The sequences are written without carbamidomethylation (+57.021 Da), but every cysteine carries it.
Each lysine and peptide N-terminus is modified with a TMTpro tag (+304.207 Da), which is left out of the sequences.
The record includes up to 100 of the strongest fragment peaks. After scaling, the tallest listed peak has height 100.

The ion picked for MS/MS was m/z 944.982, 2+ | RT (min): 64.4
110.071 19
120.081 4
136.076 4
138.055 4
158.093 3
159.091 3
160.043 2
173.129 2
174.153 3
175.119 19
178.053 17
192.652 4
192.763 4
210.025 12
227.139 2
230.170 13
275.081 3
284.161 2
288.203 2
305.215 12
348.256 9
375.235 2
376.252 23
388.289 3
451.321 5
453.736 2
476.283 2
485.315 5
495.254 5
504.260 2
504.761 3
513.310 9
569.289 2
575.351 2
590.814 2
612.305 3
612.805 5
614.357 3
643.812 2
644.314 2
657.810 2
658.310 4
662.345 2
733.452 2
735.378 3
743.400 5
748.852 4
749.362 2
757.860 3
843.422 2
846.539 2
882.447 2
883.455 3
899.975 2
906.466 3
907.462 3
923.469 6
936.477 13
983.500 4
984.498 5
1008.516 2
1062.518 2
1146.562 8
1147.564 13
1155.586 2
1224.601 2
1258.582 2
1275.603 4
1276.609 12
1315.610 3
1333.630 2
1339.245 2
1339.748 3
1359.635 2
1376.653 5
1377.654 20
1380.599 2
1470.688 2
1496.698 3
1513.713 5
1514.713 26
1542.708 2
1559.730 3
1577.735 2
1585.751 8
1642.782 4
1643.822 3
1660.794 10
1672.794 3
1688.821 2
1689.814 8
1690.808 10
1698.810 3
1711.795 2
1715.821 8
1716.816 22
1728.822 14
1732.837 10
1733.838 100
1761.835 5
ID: AHTEYTFCVTSLR
P(correct): 99%
Elemental formula: C77[13C]7H130N20[15N]2O25S
Intensity explained: 28%
Bond coverage: 12 of 12
Source protein: Protein phosphatase 1 regulatory subunit 29 (Elfn2, Q68FM6)
Protein positions: 353-365
Observed mass: 1887.949 Da
Order taken from the database: none
Peak annotations:
y1+: 175.119
y2+: 288.203
y3+: 375.235
y4+: 476.283
y5+: 575.351
y6+: 735.378
y7+: 882.447
y8+: 983.500
y9+: 1146.562
y10+: 1275.603
y11+: 1376.653
y12+: 1513.713
b1+: 376.252
b2+: 513.310
b3+: 614.357
b4+: 743.400
b5+: 906.466
b6++: 504.260
b8++: 657.810
b10++: 757.860
y1-NH3+: 158.093
y10-NH3+: 1258.582
y11-NH3+: 1359.635
b6-H2O++: 495.254
a1+: 348.256
a2+: 485.315
imm(H): 110.071
imm(F): 120.081
imm(Y): 136.076
intact tag: 305.215
b5+ M+1: 907.462

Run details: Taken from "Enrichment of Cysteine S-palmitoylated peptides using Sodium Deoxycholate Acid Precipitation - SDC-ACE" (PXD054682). Species in the dataset: Acyrthosiphon pisum and Mus musculus. Enzymatic digestion was performed using trypsin. Fragmentation was done with HCD.